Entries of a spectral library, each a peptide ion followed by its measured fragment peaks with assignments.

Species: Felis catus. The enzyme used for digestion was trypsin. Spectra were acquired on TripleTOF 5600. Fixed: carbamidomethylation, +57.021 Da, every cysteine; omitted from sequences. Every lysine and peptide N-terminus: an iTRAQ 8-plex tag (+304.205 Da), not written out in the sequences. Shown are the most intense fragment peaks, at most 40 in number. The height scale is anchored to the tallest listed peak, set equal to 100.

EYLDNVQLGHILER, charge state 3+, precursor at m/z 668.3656
110.072 33 imm(H)
136.077 60 imm(Y)
141.095 12
175.119 51 y1
195.089 37 internal-GH
201.183 31
205.191 14
219.195 23
305.209 16
308.173 50 internal-LGH
391.215 12
417.237 15 y3
417.255 16
419.205 16
421.256 16 internal-LGHI
434.255 100 b1
451.316 22
530.313 12
530.331 30 y4
548.328 24
550.295 12
552.360 14
569.332 19 a2
597.292 15
597.318 81 b2
628.350 12
710.396 32 b3
724.407 94 y6
825.389 18
825.413 58 b4
825.448 41
826.435 15
837.475 58
837.507 37 y7
939.437 21
939.470 86 b5
939.501 17
948.516 12 y8-NH3
948.549 12
965.551 52 y8
Estimated confidence: 99%